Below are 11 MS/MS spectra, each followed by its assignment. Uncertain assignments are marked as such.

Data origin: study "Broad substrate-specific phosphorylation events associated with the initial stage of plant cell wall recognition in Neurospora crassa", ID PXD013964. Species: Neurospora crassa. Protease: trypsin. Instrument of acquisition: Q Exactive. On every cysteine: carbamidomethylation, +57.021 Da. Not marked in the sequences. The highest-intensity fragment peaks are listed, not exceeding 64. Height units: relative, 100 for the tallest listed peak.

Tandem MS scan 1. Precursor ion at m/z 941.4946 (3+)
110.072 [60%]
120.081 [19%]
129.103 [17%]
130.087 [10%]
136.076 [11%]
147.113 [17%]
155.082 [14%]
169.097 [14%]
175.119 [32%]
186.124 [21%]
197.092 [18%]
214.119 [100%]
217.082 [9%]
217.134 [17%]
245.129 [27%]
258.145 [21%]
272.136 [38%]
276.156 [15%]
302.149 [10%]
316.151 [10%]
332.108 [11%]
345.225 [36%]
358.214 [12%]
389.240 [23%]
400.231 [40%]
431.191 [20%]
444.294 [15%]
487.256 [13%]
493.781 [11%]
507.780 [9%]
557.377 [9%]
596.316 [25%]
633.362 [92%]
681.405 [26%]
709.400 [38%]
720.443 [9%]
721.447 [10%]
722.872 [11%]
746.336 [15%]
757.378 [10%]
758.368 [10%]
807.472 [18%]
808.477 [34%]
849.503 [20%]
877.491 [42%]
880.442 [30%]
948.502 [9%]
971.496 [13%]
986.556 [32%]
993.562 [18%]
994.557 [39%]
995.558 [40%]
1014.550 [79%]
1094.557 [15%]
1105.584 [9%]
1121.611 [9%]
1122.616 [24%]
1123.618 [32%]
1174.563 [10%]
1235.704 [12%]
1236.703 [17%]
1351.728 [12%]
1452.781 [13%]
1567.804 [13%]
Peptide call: RDPVQIPAHPGFESLDLSIDPFLEK isolated at M+2
Chance of being right: 0.99
Calculated mass: 2819.4494 Da; Explained intensity: 49%; Bond coverage: 12 of 24; Taxon: Neurospora crassa
Peaks accounted for: 147.11 is y1, 276.16 is y2, 389.24 is y3, 633.36 is y5, 948.50 is y8, 272.14 is b2, 596.32 is b5, 709.40 is b6, 877.49 is b8, 1014.55 is b9, 507.78 is b9++, 722.87 is b13++, 880.44 is b16++, 1094.56 is b20++, 129.10 is y1-H2O, 130.09 is y1-NH3, 258.15 is y2-H2O, 757.38 is b14-H2O++, 971.50 is b18-H2O++, 681.41 is a6, 986.56 is a9, 302.15 is int PGF, 316.15 is int SLD, 358.21 is int PFL, 431.19 is int PGFE, 487.26 is int PFLE, 110.07 is Imm-H, 120.08 is Imm-F

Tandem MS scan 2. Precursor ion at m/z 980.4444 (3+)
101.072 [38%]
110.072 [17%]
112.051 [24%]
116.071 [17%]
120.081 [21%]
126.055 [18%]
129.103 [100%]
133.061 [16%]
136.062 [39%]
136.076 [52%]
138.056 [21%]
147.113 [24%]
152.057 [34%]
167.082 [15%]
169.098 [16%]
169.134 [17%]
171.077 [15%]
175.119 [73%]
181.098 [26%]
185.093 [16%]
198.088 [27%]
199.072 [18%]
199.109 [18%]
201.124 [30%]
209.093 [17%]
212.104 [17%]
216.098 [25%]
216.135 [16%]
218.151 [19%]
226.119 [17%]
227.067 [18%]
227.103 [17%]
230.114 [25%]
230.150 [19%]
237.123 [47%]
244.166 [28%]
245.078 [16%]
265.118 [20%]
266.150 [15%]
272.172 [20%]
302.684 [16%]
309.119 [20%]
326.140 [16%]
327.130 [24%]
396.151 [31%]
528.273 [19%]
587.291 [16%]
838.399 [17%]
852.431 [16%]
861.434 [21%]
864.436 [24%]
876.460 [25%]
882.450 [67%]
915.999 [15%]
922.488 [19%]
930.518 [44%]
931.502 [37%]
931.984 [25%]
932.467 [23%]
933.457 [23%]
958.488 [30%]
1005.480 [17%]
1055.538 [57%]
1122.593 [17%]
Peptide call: unassigned

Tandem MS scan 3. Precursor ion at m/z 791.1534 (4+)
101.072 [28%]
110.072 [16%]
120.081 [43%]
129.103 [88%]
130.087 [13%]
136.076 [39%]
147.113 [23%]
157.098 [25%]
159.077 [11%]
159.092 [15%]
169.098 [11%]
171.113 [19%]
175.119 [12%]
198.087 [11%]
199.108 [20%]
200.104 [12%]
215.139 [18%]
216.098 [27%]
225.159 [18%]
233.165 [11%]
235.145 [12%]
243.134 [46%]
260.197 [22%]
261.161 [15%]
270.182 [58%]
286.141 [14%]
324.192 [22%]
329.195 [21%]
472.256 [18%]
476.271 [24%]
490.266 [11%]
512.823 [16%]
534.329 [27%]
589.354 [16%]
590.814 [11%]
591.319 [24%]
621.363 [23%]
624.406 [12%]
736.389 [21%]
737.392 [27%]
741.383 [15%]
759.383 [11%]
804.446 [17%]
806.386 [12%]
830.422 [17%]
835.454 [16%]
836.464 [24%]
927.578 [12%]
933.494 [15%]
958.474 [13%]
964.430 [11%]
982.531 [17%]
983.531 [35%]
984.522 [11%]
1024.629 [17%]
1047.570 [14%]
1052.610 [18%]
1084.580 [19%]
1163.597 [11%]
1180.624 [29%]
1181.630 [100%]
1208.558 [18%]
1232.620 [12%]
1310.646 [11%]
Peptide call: KIDDLSSAQAANDADATKLDALESQISELK isolated at M+1
Chance of being right: 0.85
Next best: KIDDLSSAQAAN(deam)DADATKLDALESQISELK, probability 0.05
Calculated mass: 3159.5783 Da; Explained intensity: 24%; Bond coverage: 10 of 29; Taxon: Neurospora crassa
Peaks accounted for (top candidate): 147.11 is y1, 260.20 is y2, 476.27 is y4, 589.35 is y5, 804.45 is y7, 933.49 is y8, 1232.62 is y11, 759.38 is b7, 830.42 is b8, 958.47 is b9, 129.10 is y1-H2O, 130.09 is y1-NH3, 225.16 is b2-NH3, 741.38 is b7-H2O, 101.07 is Imm-Q

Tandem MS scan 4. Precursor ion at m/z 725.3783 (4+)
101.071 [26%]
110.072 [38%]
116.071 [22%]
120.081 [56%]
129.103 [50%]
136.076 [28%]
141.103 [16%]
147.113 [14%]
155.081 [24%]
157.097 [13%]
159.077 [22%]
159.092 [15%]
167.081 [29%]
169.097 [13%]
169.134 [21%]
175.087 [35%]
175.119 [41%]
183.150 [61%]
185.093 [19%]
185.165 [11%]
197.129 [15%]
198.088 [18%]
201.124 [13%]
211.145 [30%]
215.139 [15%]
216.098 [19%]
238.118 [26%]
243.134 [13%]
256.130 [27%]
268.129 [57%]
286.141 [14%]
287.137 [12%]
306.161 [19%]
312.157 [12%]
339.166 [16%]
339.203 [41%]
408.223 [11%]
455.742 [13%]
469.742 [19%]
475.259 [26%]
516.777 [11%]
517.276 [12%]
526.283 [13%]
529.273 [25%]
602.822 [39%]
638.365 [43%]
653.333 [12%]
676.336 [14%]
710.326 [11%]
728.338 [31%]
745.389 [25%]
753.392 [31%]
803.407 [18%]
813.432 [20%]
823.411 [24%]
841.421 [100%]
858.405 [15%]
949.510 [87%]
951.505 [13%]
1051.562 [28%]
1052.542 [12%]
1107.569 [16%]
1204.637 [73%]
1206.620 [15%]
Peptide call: LGHSEFGLPIQSAAPSTPGTPVDSTFKR isolated at M+1
Chance of being right: 0.90
Calculated mass: 2896.4719 Da; Explained intensity: 75%; Bond coverage: 10 of 27; Taxon: Neurospora crassa
Peaks accounted for: 175.12 is y1, 638.37 is y5, 753.39 is y6, 949.51 is y8, 475.26 is y8++, 1204.64 is y11, 602.82 is y11++, 745.39 is y14++, 728.34 is b7, 841.42 is b8, 469.74 is b9++, 1051.56 is b10, 526.28 is b10++, 516.78 is y9-H2O++, 710.33 is b7-H2O, 823.41 is b8-H2O, 517.28 is b10-H2O++, 813.43 is a8, 141.10 is int AP-CO, 155.08 is int PG, 157.10 is int PS-CO, 159.08 is int SA, 167.08 is int PS-H2O, 169.10 is int AP, 169.13 is int PV-CO, 183.15 is int LP-CO, 185.09 is int PS, 197.13 is int PV, 198.09 is int QS-H2O, 211.15 is int LP, 216.10 is int QS, 238.12 is int APS-H2O, 256.13 is int APS, 268.13 is int PST-H2O, 286.14 is int PST, 287.14 is int QSA, 312.16 is int PVD, 339.20 is int PIQ, 101.07 is Imm-Q, 110.07 is Imm-H, 120.08 is Imm-F

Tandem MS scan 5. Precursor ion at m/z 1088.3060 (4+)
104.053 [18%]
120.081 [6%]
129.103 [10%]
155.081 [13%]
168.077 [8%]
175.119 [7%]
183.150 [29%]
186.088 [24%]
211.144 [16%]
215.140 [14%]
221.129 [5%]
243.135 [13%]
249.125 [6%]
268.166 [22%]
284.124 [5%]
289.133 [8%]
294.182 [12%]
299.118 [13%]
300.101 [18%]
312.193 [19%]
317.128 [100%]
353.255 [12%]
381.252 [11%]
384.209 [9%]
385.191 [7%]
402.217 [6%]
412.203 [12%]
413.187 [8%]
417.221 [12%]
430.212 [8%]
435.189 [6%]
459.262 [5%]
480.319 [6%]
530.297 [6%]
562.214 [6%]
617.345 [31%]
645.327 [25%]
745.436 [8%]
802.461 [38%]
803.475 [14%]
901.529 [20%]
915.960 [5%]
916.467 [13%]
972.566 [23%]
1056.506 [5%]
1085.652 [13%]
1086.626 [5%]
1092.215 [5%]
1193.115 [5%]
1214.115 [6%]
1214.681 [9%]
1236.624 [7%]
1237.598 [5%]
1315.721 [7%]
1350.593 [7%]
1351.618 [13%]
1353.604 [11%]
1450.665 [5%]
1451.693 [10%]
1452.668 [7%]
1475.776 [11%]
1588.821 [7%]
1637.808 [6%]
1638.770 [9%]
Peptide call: QGMLPLTFADPADYDKISPEDKVDILCTELAVGKPITMR isolated at M+2
Chance of being right: 0.90
Calculated mass: 4347.1841 Da; Explained intensity: 73%; Bond coverage: 17 of 38; Taxon: Neurospora crassa
Peaks accounted for: 175.12 is y1, 617.35 is y5, 745.44 is y6, 802.46 is y7, 901.53 is y8, 972.57 is y9, 1085.65 is y10, 1214.68 is y11, 1315.72 is y12, 1475.78 is y13, 530.30 is y14+++, 1193.12 is y21++, 1236.62 is y22++, 1637.81 is y29++, 1092.22 is y29+++, 186.09 is b2, 317.13 is b3, 430.21 is b4, 168.08 is b2-H2O, 299.12 is b3-H2O, 300.10 is b3-NH3, 412.20 is b4-H2O, 413.19 is b4-NH3, 1056.51 is b10-H2O, 289.13 is a3, 402.22 is a4, 183.15 is int LP-CO, 211.14 is int LP, 215.14 is int LT, 221.13 is int TF-CO, 243.14 is int EL, 249.13 is int TF, 284.12 is int ADP, 294.18 is int PLT-H2O, 312.19 is int PLT, 435.19 is int TFAD, 459.26 is int PLTF, 562.21 is int PADYD, 645.33 is int PLTFAD, 104.05 is Imm-M, 120.08 is Imm-F

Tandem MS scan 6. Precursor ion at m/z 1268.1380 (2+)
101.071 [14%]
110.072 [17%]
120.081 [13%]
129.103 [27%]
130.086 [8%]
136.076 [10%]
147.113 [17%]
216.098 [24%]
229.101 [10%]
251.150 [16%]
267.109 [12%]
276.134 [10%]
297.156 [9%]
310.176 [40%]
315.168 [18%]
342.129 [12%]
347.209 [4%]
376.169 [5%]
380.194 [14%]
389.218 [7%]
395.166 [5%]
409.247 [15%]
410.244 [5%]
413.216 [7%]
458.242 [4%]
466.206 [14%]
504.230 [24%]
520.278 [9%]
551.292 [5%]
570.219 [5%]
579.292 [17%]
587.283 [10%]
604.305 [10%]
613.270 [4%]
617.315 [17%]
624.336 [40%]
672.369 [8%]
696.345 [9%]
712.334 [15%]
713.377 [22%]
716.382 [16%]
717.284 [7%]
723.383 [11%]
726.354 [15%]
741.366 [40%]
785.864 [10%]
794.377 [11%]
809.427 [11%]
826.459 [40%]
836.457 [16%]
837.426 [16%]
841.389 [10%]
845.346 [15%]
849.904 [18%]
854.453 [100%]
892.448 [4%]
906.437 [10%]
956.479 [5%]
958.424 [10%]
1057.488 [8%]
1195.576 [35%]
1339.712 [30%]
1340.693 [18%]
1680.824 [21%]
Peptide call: KFAQEHLPEDPMFQLVSQVYK isolated at M+1
Chance of being right: 0.99
Calculated mass: 2533.2675 Da; Explained intensity: 81%; Bond coverage: 13 of 20; Taxon: Neurospora crassa
Peaks accounted for: 147.11 is y1, 310.18 is y2, 409.25 is y3, 624.34 is y5, 1339.71 is y11, 1680.82 is y14, 347.21 is b3, 604.31 is b5, 741.37 is b6, 854.45 is b7, 1195.58 is b10, 712.33 is b12++, 785.86 is b13++, 849.90 is b14++, 906.44 is b15++, 129.10 is y1-H2O, 130.09 is y1-NH3, 520.28 is y4-NH3, 458.24 is b4-NH3, 587.28 is b5-NH3, 837.43 is b7-NH3, 841.39 is b14-NH3++, 713.38 is a6, 826.46 is a7, 216.10 is int SQ, 229.10 is int PM, 251.15 is int HL, 267.11 is int EH, 276.13 is int FQ, 297.16 is int VSQ-H2O, 315.17 is int VSQ, 342.13 is int PED, 376.17 is int PMF, 380.19 is int EHL, 389.22 is int FQL, 395.17 is int QEH, 466.21 is int AQEH, 504.23 is int PMFQ, 617.32 is int PMFQL, 716.38 is int PMFQLV, 101.07 is Imm-Q, 110.07 is Imm-H, 120.08 is Imm-F, 136.08 is Imm-Y

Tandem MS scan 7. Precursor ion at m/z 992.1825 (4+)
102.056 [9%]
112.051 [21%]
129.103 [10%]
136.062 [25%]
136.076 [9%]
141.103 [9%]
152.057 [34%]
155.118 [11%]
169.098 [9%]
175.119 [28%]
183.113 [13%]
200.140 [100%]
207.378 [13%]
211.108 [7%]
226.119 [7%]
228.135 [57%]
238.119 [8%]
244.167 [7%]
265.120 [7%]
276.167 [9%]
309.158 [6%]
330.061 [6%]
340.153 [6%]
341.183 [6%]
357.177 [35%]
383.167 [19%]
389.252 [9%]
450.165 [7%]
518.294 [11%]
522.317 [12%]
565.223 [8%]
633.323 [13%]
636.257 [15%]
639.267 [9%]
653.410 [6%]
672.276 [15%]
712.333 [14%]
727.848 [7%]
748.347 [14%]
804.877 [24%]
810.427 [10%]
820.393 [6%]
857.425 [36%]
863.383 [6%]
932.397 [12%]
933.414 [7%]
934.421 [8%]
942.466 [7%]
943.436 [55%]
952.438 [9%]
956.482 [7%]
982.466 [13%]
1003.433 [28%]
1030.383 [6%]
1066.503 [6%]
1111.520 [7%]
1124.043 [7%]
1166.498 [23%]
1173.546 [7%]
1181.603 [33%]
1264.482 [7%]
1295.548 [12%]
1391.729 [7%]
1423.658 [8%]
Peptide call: QGTES(ph)PALATSST(ph)PDKPASLAAGNEPSQEGDSSNPHIR isolated at M+1
Chance of being right: 0.15
Next best: QGTES(ph)PALATSSTPDKPAS(ph)LAAGNEPSQEGDSSNPHIR isolated at M+1, probability 0.05; QGTES(ph)PALATSS(ph)TPDKPASLAAGNEPSQEGDSSNPHIR isolated at M+1, probability 0.05; QGTES(ph)PALATS(ph)STPDKPASLAAGNEPSQEGDSSNPHIR isolated at M+1, probability 0.05; none of these, probability 0.70
Peaks accounted for (top candidate): 175.12 is y1, 522.32 is y4, 810.43 is y7, 309.16 is y8+++, 982.47 is y9, 1111.52 is y10, 1423.66 is y13, 712.33 is y13++, 933.41 is y18++, 102.06 is Imm-E

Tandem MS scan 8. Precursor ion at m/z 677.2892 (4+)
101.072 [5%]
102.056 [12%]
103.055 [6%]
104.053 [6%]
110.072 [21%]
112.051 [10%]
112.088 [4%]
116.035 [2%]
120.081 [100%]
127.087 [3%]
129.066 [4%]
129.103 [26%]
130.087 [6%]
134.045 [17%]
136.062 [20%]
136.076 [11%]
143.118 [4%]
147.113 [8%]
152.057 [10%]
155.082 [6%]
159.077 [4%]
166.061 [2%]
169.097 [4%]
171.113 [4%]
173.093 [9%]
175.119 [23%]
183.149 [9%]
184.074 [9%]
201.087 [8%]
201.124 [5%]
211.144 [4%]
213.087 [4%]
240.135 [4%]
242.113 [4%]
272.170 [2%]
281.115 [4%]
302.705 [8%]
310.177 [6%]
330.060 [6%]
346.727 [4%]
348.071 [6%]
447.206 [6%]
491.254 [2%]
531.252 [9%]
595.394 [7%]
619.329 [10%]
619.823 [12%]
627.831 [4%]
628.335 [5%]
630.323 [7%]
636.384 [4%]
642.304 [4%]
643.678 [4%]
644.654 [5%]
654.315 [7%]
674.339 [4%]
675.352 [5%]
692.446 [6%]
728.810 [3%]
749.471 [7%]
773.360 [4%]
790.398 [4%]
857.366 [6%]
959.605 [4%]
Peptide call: ARSDTVTSSEVS(ph)SDHEFDASGFHR isolated at M+2
Chance of being right: 0.10
Next best: ARSDTVTSSEVSS(ph)DHEFDASGFHR isolated at M+2, probability 0.10; ARSDTVTSS(ph)EVSSDHEFDASGFHR isolated at M+2, probability 0.10; ARSDTVTS(ph)SEVSSDHEFDASGFHR isolated at M+2, probability 0.10; none of these, probability 0.60
Peaks accounted for (top candidate): 175.12 is y1, 674.34 is y6, 531.25 is b5, 630.32 is b6, 102.06 is Imm-E, 110.07 is Imm-H, 112.09 is Imm-R-NH3, 120.08 is Imm-F

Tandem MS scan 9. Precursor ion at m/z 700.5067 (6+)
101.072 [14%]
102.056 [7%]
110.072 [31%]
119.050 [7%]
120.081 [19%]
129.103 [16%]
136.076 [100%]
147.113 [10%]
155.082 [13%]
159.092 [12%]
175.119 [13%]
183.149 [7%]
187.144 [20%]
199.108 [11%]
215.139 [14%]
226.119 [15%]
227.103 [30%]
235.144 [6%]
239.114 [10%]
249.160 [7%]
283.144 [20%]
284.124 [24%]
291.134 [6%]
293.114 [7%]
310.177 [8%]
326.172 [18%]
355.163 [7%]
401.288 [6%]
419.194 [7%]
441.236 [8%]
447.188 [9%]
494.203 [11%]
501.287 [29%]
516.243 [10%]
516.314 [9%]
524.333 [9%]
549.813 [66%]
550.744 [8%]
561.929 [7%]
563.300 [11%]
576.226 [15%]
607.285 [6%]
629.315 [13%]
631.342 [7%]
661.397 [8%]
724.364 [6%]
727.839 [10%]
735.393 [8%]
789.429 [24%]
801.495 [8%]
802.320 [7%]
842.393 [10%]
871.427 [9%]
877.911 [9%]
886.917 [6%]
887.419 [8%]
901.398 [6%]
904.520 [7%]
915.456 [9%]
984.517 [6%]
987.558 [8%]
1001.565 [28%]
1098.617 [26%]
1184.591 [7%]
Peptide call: HTADDYFHILTGTQTAYVPGEYEPEVYPPGSVHHLVR isolated at M+2
Chance of being right: 0.85
Next best: HTADDYFHILTGTQ(deam)TAYVPGEYEPEVYPPGSVHHLVR isolated at M+1, probability 0.05
Calculated mass: 4195.0076 Da; Explained intensity: 65%; Bond coverage: 11 of 36; Taxon: Neurospora crassa
Peaks accounted for (top candidate): 175.12 is y1, 524.33 is y4, 904.52 is y8, 1001.57 is y9, 501.29 is y9++, 1098.62 is y10, 549.81 is y10++, 631.34 is y11++, 239.11 is b2, 494.20 is b8++, 550.74 is b9++, 607.29 is b10++, 886.92 is b16++, 727.84 is b13-H2O++, 842.39 is b15-H2O++, 877.91 is b16-H2O++, 155.08 is int PG, 187.14 is int LT-CO, 199.11 is int EP-CO, 215.14 is int LT, 227.10 is int EP, 284.12 is int PGE, 293.11 is int EY, 326.17 is int PEV, 447.19 is int PGEY, 101.07 is Imm-Q, 102.06 is Imm-E, 110.07 is Imm-H, 120.08 is Imm-F, 136.08 is Imm-Y, 887.42 is b16++ isotope

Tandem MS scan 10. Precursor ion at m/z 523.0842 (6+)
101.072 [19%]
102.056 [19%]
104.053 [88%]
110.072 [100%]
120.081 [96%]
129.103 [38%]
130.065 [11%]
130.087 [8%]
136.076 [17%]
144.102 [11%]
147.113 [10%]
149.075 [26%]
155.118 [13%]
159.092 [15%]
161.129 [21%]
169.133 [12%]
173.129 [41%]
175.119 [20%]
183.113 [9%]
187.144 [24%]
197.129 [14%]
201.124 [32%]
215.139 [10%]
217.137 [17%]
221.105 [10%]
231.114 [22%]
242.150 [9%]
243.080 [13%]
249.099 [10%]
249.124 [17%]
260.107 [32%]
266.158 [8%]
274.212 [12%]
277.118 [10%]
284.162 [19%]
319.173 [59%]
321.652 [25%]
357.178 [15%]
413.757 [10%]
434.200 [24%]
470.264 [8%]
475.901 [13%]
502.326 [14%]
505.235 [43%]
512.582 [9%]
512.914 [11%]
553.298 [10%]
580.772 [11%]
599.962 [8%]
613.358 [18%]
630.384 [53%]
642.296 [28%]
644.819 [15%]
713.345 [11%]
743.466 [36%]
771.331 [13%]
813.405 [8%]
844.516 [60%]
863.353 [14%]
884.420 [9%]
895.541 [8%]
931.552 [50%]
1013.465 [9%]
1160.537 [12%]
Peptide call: MQFEEGERDLVMLQHKFEIEHADGSR isolated at M+2
Chance of being right: 0.95
Calculated mass: 3130.4601 Da; Explained intensity: 48%; Bond coverage: 12 of 25; Taxon: Neurospora crassa
Peaks accounted for: 175.12 is y1, 319.17 is y3, 434.20 is y4, 505.24 is y5, 642.30 is y6, 321.65 is y6++, 884.42 is y8, 1013.47 is y9, 1160.54 is y10, 580.77 is y10++, 644.82 is y11++, 713.35 is y12++, 475.90 is y12+++, 599.96 is y15+++, 260.11 is b2, 243.08 is b2-NH3, 242.15 is int LQ, 249.12 is int FE-CO, 277.12 is int FE, 101.07 is Imm-Q, 102.06 is Imm-E, 104.05 is Imm-M, 110.07 is Imm-H, 120.08 is Imm-F

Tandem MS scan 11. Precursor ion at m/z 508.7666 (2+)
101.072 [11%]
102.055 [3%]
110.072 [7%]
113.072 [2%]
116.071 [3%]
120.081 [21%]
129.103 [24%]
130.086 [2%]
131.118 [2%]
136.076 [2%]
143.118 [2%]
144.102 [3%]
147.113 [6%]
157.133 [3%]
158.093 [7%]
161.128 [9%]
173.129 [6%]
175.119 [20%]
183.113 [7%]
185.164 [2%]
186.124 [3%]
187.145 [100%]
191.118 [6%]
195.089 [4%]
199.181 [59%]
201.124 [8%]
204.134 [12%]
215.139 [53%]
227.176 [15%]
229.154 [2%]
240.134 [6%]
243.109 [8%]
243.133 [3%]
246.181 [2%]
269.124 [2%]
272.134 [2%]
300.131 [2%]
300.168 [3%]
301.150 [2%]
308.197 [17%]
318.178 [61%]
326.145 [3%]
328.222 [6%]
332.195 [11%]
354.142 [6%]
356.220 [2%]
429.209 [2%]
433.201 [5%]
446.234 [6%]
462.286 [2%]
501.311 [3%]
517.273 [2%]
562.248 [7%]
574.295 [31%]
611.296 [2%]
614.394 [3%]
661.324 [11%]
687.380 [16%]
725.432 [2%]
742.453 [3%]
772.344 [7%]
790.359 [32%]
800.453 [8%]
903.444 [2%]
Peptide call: LIEVEDE(me)R
Chance of being right: 0.90
Calculated mass: 1015.5186 Da; Explained intensity: 34%; Bond coverage: 7 of 7; Taxon: Neurospora crassa
Peaks accounted for: 175.12 is y1, 318.18 is y2, 433.20 is y3, 562.25 is y4, 790.36 is y6, 903.44 is y7, 227.18 is b2, 356.22 is b3, 158.09 is y1-NH3, 300.17 is y2-H2O, 301.15 is y2-NH3, 772.34 is y6-H2O, 199.18 is a2, 328.22 is a3, 102.06 is Imm-E